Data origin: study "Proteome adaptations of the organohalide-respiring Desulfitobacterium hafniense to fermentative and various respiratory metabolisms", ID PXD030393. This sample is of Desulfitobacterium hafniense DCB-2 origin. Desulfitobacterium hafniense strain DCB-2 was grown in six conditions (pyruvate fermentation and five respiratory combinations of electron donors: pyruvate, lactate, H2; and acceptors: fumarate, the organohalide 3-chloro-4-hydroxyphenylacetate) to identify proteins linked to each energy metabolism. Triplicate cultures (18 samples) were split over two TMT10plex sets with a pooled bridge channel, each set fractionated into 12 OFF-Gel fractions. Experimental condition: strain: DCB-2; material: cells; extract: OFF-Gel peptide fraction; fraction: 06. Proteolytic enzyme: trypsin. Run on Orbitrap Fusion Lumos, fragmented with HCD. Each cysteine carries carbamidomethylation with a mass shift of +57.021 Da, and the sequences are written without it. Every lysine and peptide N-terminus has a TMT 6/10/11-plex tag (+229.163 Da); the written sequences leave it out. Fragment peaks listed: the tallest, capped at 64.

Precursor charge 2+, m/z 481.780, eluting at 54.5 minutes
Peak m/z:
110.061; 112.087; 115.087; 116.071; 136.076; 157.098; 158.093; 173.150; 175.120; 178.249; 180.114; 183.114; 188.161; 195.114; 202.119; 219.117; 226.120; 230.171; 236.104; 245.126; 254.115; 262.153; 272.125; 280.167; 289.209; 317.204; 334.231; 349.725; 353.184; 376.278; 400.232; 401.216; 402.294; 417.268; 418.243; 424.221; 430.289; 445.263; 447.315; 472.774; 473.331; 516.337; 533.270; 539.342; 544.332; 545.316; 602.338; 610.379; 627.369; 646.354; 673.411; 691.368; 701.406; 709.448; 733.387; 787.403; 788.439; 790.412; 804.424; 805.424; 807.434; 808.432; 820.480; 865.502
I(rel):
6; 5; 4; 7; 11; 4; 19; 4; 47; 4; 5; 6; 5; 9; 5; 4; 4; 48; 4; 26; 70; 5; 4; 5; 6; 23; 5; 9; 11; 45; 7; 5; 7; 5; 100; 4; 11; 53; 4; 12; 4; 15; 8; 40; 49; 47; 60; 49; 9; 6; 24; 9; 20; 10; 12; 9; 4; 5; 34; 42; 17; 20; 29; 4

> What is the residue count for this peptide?
Residue count: 7.

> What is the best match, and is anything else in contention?
SIDGVSR
Probability: 99%

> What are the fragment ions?
175.120 (y1); 262.153 (y2); 418.243 (y4); 533.270 (y5); 646.354 (y6); 317.204 (b1); 430.289 (b2); 545.316 (b3); 602.338 (b4); 701.406 (b5); 788.439 (b6); 158.093 (y1-NH3); 245.126 (y2-NH3); 400.232 (y4-H2O); 401.216 (y4-NH3); 289.209 (a1); 402.294 (a2); 673.411 (a5); 472.774 (prec-H2O 2+); 272.125 (internal-DGV); 112.087 (Imm-R-NH3); 230.171 (tag ion)

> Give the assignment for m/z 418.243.
m/z 418.243, ion y4, the last 4 residues (GVSR), charge 1+.

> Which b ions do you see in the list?
b1, b2, b3, b4, b5 and b6.